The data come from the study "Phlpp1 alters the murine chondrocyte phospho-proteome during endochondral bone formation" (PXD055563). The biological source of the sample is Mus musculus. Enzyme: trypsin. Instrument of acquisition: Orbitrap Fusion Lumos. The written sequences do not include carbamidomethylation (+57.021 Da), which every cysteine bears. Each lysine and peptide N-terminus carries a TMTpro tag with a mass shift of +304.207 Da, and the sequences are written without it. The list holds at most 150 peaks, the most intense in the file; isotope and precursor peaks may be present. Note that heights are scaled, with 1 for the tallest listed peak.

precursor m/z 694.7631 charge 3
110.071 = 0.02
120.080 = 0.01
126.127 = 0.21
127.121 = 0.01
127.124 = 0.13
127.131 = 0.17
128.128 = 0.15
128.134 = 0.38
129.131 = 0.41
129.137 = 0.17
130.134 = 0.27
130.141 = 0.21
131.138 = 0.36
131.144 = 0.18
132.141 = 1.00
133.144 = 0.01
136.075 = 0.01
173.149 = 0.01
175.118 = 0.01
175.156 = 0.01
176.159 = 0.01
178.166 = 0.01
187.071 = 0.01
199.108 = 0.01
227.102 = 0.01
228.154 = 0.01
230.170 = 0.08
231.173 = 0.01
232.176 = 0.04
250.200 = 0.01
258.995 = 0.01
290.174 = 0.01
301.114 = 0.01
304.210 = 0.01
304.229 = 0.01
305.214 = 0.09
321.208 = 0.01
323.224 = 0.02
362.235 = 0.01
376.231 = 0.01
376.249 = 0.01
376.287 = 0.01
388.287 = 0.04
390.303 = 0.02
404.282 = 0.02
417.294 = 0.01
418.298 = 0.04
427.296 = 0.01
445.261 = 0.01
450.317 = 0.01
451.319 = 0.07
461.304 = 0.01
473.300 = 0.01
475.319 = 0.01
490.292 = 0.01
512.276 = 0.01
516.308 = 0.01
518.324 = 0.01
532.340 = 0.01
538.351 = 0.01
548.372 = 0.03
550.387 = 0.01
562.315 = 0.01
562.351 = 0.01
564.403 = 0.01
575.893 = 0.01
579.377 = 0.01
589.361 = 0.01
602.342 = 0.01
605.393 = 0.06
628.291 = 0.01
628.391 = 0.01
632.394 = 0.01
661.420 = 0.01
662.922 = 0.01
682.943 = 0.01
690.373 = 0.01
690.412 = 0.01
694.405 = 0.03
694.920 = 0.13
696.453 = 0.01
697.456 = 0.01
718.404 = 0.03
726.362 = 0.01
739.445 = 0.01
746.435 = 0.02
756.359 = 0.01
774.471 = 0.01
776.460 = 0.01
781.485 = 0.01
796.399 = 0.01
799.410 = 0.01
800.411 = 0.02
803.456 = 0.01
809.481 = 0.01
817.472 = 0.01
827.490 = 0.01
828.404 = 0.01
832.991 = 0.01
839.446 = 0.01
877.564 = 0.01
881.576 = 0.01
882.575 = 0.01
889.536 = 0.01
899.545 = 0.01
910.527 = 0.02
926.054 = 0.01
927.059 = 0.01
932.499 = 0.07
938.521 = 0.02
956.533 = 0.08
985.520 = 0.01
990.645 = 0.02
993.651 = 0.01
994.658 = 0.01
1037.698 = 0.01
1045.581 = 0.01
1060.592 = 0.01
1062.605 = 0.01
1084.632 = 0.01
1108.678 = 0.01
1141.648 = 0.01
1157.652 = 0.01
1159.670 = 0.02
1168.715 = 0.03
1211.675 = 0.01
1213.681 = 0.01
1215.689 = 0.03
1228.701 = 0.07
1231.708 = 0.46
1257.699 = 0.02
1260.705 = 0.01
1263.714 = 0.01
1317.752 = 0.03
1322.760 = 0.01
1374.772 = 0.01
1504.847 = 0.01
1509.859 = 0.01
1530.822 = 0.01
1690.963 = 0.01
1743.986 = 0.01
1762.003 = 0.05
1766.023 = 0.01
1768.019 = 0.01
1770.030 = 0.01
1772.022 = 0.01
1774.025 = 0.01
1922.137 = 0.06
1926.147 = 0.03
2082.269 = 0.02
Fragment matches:
451.32,y1
548.37,y2
605.39,y3
1037.70,y4
575.89,y5(2+)
682.94,y7(2+)
832.99,y11(2+)
418.30,b1
475.32,b2
532.34,b3
589.36,b4
718.40,b5
817.47,b6
932.50,b7
1045.58,b8
739.45,b9(2+)
390.30,a1
690.41,a5
2082.27,p
305.21,cleaved tag
126.13,tag reporter
127.12,tag reporter
127.12,tag reporter
127.13,tag reporter
128.13,tag reporter
128.13,tag reporter
129.13,tag reporter
129.14,tag reporter
130.13,tag reporter
130.14,tag reporter
131.14,tag reporter
131.14,tag reporter
132.14,tag reporter
133.14,tag reporter
Proposed peptide: LGGGEVDLKGPK (very strong, 99%)
Mods: only the fixed ones
Chemical formula: C75[13C]21H163N17[15N]6O26
Precursor error: +0.4 ppm
Explained intensity: 68%
Backbone bonds with an ion: 11 of 11
Protein: AHNAK nucleoprotein (Ahnak, E9Q616)
Taxon: Mus musculus
Observed mass: 2081.267 Da